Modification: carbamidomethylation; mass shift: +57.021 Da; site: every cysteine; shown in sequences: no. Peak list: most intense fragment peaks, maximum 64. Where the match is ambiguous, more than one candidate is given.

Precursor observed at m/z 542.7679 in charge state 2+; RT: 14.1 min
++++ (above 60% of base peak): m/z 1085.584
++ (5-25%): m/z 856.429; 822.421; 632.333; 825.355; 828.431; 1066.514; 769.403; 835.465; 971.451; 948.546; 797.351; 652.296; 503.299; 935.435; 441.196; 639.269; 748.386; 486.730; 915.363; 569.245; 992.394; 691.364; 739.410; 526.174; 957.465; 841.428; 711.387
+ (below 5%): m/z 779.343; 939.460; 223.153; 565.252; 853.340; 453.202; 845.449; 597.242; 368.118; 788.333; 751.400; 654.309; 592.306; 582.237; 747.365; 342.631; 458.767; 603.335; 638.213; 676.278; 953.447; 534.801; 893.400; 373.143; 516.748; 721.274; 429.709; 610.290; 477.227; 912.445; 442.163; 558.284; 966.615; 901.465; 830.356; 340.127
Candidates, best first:
1. IDSHEGWIK (0.99)
Chemical formula: C49H73N13O15; Theoretical neutral mass: 1083.5349 Da; Share of listed intensity explained: 26%; Backbone bonds with an ion: 7 of 8; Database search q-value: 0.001; From protein: Thioredoxin domain-containing protein (PDIGIT_LOCUS8999, A0A9W4UGS5); Cleavage: one end was not made by the enzyme; Order not shown by the fragments: I8-K9
Fragment ions:
453.202	b4
477.227	y8-H2O^2+
503.299	y4
632.333	y5
639.269	b6
751.400	y6-H2O
769.403	y6
797.351	a7
825.355	b7
856.429	y7
953.447	y8-H2O
971.451	y8

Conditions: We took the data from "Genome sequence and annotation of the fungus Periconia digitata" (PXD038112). The sample originates from Periconia digitata. Sample details: strain: Y3 (CNCM I-4278); material: mycelium. The peptides come from proteins digested with trypsin. The data come from timsTOF Pro.